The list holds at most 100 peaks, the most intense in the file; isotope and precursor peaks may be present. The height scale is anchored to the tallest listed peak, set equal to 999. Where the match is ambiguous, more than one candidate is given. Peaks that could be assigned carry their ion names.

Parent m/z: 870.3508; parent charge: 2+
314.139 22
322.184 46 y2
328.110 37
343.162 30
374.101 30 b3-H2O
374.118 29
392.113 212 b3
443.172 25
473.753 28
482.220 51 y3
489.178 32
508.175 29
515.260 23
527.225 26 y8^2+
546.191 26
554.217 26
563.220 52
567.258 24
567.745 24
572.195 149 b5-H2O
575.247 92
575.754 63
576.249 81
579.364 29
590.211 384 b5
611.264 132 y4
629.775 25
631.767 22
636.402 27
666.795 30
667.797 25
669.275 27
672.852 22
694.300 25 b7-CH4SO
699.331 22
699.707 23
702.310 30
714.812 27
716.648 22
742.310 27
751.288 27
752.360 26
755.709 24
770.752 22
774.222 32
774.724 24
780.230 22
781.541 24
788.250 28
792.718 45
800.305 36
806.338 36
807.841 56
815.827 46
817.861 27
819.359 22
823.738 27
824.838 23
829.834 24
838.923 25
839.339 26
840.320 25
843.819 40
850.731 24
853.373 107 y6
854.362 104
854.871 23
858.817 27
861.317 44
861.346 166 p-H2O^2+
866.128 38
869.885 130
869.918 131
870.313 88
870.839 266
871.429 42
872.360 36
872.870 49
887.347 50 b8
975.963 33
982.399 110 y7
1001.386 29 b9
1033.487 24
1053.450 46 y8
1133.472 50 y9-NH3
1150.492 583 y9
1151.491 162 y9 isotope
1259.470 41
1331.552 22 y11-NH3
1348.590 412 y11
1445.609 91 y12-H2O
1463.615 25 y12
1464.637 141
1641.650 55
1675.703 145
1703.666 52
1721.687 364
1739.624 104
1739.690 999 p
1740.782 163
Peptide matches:
* M(+15.99)EDPTPAENQEC(+57.02)FR (0.99)
PTMs: oxidation on M1 and carbamidomethylation on C12
Chemical formula: C70H106N20O28S2
Calculated monoisotopic mass: 1738.6927 Da
Intensity explained: 51%
Bond coverage: 10 of 13
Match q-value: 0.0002
Protein match: Starvation-sensing protein RspA (rspA, P38104)
Location: 237-250
Organism: Escherichia coli
Precursor neutral mass: 1738.687 Da
Termini: one end was not made by the enzyme

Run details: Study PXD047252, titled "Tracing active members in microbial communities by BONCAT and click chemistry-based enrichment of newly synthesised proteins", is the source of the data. The study covers Saccharomyces cerevisiae and Escherichia coli str. K-12 substr. W3110. Digestion: trypsin. Which instrument? Bruker Daltonics timsTOF series.